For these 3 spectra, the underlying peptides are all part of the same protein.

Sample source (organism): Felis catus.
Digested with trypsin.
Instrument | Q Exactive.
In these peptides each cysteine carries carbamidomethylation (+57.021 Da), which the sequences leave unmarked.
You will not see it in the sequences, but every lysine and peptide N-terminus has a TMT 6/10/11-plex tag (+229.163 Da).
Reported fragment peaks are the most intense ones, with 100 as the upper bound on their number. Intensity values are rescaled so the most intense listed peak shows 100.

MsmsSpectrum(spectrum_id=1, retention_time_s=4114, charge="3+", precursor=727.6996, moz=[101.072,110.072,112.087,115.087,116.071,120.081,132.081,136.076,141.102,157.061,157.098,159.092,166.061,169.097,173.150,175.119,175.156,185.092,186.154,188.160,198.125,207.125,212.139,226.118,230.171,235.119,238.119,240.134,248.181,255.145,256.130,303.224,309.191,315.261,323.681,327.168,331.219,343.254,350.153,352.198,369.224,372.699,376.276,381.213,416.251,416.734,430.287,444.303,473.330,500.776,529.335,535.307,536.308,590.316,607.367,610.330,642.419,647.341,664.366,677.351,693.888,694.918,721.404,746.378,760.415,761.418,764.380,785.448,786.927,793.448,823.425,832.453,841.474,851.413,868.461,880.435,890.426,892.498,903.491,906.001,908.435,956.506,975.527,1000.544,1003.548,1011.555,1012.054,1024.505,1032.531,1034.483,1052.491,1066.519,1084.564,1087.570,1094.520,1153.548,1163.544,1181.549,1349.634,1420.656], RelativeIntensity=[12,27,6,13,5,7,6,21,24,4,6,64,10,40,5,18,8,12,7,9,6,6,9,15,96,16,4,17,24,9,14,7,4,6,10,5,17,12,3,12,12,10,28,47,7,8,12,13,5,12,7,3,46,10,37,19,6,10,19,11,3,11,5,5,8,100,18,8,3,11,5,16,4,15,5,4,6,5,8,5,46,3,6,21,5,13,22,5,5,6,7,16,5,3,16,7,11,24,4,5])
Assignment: LSCSSSGWSPAAPQCK 0.99
Fragment assignments: 761.42 y4; 230.17 cleaved tag; 159.09 W immonium; 381.21 y4++; 536.31 y2; 908.44 b7; 169.10 int. PA; 376.28 y1; 141.10 int. PA-CO; 1181.55 b9; 1000.54 y7; 664.37 y3; 764.38 b5; 240.13 int. PAA; 832.45 y5; 1094.52 b8; 1066.52 a8; 851.41 b6; 226.12 int. PQ; 256.13 int. SPA; 185.09 int. SP; 430.29 b2; 343.25 b1; 101.07 Q immonium; 500.78 y7++; 677.35 b4; 1163.54 b9-H2O; 647.34 y3-NH3; 590.32 b3; 372.70 y4-NH3++; 416.73 y5++; 903.49 y6; 1153.55 a9; 315.26 a1; 157.10 int. SP-CO; 198.13 int. PQ-CO; 890.43 b7-H2O; 327.17 int. SPAA; 746.38 b5-H2O; 1349.63 b11; 880.44 a7; 238.12 int. SPA-H2O; 1087.57 y8

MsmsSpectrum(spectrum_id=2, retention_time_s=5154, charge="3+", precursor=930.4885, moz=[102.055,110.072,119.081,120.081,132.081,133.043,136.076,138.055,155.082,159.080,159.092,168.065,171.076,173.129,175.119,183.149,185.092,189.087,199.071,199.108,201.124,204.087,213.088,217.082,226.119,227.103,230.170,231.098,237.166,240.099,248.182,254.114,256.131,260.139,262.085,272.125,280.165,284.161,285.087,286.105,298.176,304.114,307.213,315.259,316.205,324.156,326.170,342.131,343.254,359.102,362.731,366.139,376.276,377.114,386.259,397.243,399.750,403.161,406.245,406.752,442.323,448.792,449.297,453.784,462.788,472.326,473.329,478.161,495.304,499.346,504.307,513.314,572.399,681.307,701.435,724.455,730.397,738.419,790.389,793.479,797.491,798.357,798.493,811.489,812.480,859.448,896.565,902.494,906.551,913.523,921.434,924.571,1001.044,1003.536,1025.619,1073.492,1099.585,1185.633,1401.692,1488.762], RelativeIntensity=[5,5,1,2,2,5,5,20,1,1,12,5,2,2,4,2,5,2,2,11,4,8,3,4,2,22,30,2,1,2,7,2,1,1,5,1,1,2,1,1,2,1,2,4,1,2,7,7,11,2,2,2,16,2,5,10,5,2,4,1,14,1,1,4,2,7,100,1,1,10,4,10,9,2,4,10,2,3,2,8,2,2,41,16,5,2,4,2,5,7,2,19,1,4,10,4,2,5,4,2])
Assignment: LVGPQSITCSESTTWDPEVPK 0.99
Fragment assignments: 473.33 y2; 798.49 y5; 230.17 cleaved tag; 227.10 int. PE; 924.57 b7; 376.28 y1; 811.49 b6; 442.32 b2; 159.09 W immonium; 343.25 b1; 199.11 int. PE-CO; 499.35 b3; 724.46 b5; 1025.62 b8; 572.40 y3; 793.48 b6-H2O; 326.17 int. PEV; 913.52 y6; 342.13 int. DPE; 399.75 y5++; 102.06 E immonium; 133.04 C(cam) immonium; 906.55 b7-H2O; 185.09 int. DP-CO; 262.09 int. TC; 217.08 int. SE; 701.44 y4; 201.12 int. SI; 315.26 a1; 213.09 int. DP; 171.08 int. ST-H2O; 1099.59 y7; 173.13 int. SI-CO; 226.12 int. PQ; 199.07 int. SE-H2O; 377.11 int. CSE; 359.10 int. CSE-H2O; 403.16 int. TWD; 189.09 int. ST; 1488.76 b12; 286.11 int. SES-H2O; 478.16 int. TCSE; 237.17 y2++; 304.11 int. SES; 155.08 int. GP

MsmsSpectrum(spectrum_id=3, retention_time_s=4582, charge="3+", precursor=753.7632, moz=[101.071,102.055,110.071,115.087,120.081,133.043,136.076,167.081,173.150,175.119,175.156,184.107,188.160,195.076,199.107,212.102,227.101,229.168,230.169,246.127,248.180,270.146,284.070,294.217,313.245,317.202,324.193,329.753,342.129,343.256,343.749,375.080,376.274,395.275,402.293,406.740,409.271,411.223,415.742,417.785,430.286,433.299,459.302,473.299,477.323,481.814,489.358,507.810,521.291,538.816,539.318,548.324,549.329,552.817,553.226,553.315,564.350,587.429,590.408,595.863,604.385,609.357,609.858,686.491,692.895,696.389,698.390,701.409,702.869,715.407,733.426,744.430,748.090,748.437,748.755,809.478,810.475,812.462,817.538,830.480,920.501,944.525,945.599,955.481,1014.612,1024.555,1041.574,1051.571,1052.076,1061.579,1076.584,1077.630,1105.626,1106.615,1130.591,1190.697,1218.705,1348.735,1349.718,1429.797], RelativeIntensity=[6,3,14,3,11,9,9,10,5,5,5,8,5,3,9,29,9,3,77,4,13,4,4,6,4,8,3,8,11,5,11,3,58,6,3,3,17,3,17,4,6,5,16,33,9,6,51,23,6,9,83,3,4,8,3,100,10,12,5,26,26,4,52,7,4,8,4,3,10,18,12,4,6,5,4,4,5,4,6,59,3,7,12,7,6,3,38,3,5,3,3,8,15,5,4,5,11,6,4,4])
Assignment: KVMQCLPNPEDLK 0.99
Fragment assignments: 553.32 b5++; 230.17 cleaved tag; 830.48 y5; 376.27 y1; 609.86 b6++; 489.36 y2; 1041.57 y7; 473.30 b4++; 212.10 int. PN; 604.39 y3; 715.41 b8++; 409.27 b3++; 415.74 y5++; 1105.63 b5; 733.43 y4; 945.60 b4; 587.43 b1; 343.75 b2++; 342.13 int. PED; 1218.71 b6; 227.10 int. PE; 199.11 int. PE-CO; 133.04 C(cam) immonium; 184.11 int. PN-CO; 1077.63 a5; 944.53 y6; 686.49 b2; 748.09 p-NH3+++; 817.54 b3; 101.07 Q immonium; 521.29 y7++; 294.22 b1++; 1429.80 b8; 812.46 y5-H2O; 102.06 E immonium; 1024.56 y7-NH3; 553.23 int. PNPED; 406.74 y5-H2O++

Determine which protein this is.
Sushi domain-containing protein (A0ABI7W889).

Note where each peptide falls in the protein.
LSCSSSGWSPAAPQCK (71-86), LVGPQSITCSESTTWDPEVPK (122-142), KVMQCLPNPEDLK (159-171).

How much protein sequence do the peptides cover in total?
That is 50 of 202 residues, so 25%.